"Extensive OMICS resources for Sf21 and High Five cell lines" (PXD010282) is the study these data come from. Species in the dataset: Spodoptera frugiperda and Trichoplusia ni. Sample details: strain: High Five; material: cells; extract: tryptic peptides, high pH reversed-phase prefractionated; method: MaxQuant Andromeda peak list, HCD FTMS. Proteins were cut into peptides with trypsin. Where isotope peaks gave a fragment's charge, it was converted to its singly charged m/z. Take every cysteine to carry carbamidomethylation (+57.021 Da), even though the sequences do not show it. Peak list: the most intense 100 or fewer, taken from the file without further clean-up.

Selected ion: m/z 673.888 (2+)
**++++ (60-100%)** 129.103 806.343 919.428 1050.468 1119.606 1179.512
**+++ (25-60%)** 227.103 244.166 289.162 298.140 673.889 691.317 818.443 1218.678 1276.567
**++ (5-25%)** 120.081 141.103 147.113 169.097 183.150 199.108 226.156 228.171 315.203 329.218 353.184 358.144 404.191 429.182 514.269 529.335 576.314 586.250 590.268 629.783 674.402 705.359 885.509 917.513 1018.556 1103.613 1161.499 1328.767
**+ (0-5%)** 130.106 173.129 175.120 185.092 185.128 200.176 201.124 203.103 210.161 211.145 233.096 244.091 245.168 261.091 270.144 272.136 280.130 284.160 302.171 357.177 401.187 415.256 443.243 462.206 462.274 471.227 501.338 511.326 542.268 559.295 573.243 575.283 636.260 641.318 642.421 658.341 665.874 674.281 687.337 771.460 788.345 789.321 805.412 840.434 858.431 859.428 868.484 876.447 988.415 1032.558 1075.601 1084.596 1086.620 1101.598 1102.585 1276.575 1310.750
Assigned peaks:
y1+	147.113
y2+	244.166
y3+	315.203
y4+	462.274
y5+	576.314
y6+	705.359
y6++	353.184
y7+	818.443
y8+	917.513
y9+	1018.556
y10+	1119.606
y11+	1218.678
b2+	228.171
b3+	329.218
b5+	529.335
b6+	642.421
b7+	771.460
b8+	885.509
b10+	1103.613
y1-H2O+	129.103
y2-H2O+	226.156
y5-NH3+	559.295
y10-H2O+	1101.598
y10-NH3+	1102.585
b2-H2O+	210.161
b2-NH3+	211.145
b5-H2O+	511.326
b8-NH3+	868.484
a2+	200.176
a5+	501.338
p++	673.889
int VTT-H2O	284.160
int VTT	302.171
int LEN	357.177
int TTVL	415.256
F immonium	120.081
y1-H2O+ iso1	130.106
y2+ iso1	245.168
Likeliest peptide: KVTTVLENFAPK - 0.99
PTMs: none; Elemental formula: C62H103N15O18; Theoretical neutral mass: 1345.7606 Da; Intensity explained: 41%; Bonds covered: 11 of 11; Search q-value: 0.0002; Protein match: NIF3-like protein 1 (LOC113504423, A0A7E5WP16); Observed mass: 1345.761 Da